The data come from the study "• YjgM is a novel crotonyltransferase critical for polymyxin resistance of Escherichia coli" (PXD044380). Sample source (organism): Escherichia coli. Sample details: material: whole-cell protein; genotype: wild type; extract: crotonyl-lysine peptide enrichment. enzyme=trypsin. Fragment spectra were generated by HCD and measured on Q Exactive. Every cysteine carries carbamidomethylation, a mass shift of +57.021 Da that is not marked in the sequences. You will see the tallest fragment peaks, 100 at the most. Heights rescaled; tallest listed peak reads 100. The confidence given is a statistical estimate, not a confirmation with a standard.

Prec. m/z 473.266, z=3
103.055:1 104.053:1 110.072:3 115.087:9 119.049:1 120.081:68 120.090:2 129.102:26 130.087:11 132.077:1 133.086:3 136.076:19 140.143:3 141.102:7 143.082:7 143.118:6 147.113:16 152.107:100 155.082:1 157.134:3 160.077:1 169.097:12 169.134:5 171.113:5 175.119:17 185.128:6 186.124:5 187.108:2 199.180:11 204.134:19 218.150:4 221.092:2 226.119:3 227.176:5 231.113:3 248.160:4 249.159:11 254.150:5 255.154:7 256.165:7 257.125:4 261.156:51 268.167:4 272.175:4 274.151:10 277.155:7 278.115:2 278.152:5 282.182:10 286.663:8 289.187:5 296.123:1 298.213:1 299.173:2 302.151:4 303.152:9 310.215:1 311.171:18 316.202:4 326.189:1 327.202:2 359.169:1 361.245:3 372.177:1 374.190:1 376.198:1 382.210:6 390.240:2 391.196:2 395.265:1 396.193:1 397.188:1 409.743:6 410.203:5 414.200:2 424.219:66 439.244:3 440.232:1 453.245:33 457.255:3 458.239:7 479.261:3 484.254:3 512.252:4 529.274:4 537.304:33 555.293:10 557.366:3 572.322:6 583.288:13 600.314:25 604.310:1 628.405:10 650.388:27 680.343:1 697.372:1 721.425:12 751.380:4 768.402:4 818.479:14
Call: AANK[Crotonyl]FPAIIYGGK, near certain, 99%
Elemental formula: C68H104N16O17
Share of listed intensity explained: 68%
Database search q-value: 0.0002
Protein: Large ribosomal subunit protein bL25 (rplY, Q8XE69)
Observed mass: 1416.776 Da
Annotation: y1 = 147.113 | y2 = 204.134 | y3 = 261.156 | y4 = 424.219 | y5 = 537.304 | y6 = 650.388 | y7 = 721.425 | y8 = 818.479 | y8²⁺ = 409.743 | b2 = 143.082 | b3 = 257.125 | b4 = 453.245 | b5 = 600.314 | b6 = 697.372 | b7 = 768.402 | y1-H2O = 129.102 | y1-NH3 = 130.087 | y2-H2O = 186.124 | y2-NH3 = 187.108 | b5-NH3 = 583.288 | b6-NH3 = 680.343 | b7-NH3 = 751.380 | a2 = 115.087 | a5 = 572.322 | internal PA-CO = 141.102 | internal AI-CO = 157.134 | internal PA = 169.097 | internal AI = 185.128 | internal II-CO = 199.180 | internal YG = 221.092 | internal II = 227.176 | internal IY-CO = 249.159 | internal IY = 277.155 | internal YGG = 278.115 | internal PAI = 282.182 | internal AII = 298.213 | internal NK[Crotonyl] = 311.171 | internal ANK[Crotonyl] = 382.210 | internal IIY = 390.240 | internal IYGG = 391.196 | internal PAII = 395.265 | internal NK[Crotonyl]F = 458.239 | internal ANK[Crotonyl]F = 529.274 | internal NK[Crotonyl]FP = 555.293 | immonium F = 120.081 | immonium Y = 136.076